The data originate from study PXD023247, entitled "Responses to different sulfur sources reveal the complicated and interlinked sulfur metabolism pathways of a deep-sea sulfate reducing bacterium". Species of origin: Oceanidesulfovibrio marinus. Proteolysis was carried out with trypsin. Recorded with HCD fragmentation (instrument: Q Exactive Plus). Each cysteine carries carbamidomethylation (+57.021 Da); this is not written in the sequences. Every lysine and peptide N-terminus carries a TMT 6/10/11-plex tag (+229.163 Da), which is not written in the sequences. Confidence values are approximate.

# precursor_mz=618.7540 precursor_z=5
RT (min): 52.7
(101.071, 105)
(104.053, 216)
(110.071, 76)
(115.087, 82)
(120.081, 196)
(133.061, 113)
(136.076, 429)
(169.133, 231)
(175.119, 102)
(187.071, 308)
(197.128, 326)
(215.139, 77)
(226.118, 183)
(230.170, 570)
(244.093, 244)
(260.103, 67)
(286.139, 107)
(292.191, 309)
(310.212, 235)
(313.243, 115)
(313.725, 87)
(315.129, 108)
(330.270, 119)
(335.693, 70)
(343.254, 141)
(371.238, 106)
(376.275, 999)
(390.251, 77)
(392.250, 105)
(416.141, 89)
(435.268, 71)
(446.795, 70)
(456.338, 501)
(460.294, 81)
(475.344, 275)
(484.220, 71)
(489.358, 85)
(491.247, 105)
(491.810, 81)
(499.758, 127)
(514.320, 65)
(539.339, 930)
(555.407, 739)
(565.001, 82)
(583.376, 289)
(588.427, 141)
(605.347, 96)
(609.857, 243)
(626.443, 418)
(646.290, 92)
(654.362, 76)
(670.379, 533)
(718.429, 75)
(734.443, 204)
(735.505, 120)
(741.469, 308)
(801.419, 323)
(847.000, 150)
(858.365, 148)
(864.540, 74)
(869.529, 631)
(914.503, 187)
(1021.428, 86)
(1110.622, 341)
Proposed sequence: LIVADQIADDNPQKPVLMMYK [very high, 99%]
PTMs: only the fixed ones
Molecular formula: C131[13C]12H236N29[15N]3O38S2
Precursor mass error: +2.0 ppm
Explained intensity: 72%
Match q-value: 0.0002
Observed mass: 3088.734 Da
Marked peaks:
  376.275 y1
  539.339 y2
  555.407 b3
  869.529 b6
  230.170 tag ion
  670.379 y3
  456.338 b2
  136.076 imm. Y
  626.443 b4
  1110.622 y7
  197.128 int PV
  801.419 y4
  187.071 int AD
  741.469 b5
  583.376 int PQK
  244.093 int DQ
  310.212 int PVL
  169.133 int PV-CO
  104.053 imm. M
  734.443 y8 2+
  914.503 y5
  226.118 int PQ
  847.000 y10 2+
  343.254 b1
  315.129 int ADQ
  286.139 int VAD
  101.071 imm. Q
  416.141 int ADDN
  565.001 y10 3+
  335.693 y3 2+